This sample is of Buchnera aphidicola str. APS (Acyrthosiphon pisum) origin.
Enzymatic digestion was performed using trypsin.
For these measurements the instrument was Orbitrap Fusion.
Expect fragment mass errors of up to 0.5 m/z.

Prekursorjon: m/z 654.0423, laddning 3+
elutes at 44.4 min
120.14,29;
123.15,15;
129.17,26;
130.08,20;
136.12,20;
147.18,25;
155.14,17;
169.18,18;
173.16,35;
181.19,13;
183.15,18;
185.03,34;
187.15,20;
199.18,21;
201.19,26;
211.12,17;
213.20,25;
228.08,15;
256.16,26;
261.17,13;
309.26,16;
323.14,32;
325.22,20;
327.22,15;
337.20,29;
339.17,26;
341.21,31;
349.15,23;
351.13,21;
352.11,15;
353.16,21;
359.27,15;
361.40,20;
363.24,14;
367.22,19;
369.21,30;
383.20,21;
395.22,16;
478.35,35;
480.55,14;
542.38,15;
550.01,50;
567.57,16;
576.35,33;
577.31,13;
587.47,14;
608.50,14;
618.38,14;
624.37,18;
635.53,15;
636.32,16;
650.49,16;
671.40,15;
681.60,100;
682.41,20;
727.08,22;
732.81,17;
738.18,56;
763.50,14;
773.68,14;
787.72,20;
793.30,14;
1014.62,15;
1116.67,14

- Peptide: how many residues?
  A total of 18 residues.

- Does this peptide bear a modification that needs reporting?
  No modifications to list.

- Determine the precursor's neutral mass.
  Take the m/z, subtract 1.00728, multiply what remains by 3, and you get 1959.105 Da.

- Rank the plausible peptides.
  EGSIVIPIHANLELDLVK
Certainty: 99%

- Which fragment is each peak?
  y1-18 129.17 | y1 147.18 | b2 187.15 | y2-18 228.08 | b3-18 256.16 | y3-18 341.21 | y3 359.27 | b4-18 369.21 | y10^2 576.35 | y5 587.47 | y12^2 681.60 | y13^2 738.18 | y14^2 787.72 | y9 1014.62

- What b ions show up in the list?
  b2.

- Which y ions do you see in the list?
  y1, y3, y5, y9, y10, y12, y13 and y14.

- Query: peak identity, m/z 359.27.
  The annotation at m/z 359.27 is y3, which stands for the last 3 residues (LVK), charge 1+.